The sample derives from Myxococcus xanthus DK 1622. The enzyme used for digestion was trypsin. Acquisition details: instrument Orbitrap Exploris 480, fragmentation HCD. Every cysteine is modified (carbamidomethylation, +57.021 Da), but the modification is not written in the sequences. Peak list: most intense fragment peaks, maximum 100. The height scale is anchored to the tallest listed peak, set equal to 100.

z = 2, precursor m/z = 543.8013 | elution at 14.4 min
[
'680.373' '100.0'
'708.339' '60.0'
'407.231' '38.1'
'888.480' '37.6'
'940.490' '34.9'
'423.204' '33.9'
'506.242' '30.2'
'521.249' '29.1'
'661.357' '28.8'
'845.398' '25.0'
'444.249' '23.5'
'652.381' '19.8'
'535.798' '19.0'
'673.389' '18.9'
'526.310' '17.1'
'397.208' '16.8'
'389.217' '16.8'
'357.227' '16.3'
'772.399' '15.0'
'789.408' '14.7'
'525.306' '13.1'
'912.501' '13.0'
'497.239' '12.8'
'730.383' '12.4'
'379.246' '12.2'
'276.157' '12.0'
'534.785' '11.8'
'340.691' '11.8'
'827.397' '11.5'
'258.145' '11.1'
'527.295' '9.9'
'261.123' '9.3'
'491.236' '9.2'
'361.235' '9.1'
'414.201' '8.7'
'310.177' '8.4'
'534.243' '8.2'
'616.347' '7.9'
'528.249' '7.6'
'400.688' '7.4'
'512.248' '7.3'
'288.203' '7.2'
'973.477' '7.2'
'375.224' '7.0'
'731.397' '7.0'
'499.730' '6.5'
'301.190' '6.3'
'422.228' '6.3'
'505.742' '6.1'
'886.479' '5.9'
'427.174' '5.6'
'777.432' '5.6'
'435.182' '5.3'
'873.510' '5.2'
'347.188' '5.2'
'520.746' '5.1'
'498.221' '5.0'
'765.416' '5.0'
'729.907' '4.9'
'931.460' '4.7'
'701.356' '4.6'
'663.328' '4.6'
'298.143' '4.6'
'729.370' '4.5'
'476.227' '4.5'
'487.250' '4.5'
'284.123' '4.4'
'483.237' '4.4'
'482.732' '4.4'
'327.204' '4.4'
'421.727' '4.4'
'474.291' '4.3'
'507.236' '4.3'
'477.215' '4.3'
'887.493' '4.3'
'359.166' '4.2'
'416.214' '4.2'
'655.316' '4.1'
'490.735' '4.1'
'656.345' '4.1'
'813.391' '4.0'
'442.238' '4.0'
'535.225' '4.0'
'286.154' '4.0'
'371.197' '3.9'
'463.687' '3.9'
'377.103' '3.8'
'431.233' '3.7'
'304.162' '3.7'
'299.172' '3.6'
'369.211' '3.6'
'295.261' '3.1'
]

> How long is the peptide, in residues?
9 residues long.

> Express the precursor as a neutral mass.
Neutral mass = 2 × (m/z − 1.00728) = 1085.588 Da.

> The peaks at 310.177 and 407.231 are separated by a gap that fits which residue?
The gap equals 97.054 and corresponds to proline (P), which has a residue mass of 97.053.

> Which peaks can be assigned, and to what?
y2 at 310.177, y3 at 407.231, y6 at 730.383, y7 at 886.479, b3 at 357.227, b6 at 680.373, b6++ at 340.691, b7 at 777.432, b7++ at 389.217, b8 at 940.490, a6 at 652.381, a8 at 912.501

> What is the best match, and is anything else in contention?
1. SLRPPEPYK, probability 95%
Probable co-eluting peptide: QSTVAQVVEK (2+), giving y2 at 276.157, y3 at 375.224, b4 at 416.214, y4 at 474.291, b5 at 487.250, y6 at 673.389, y8 at 873.510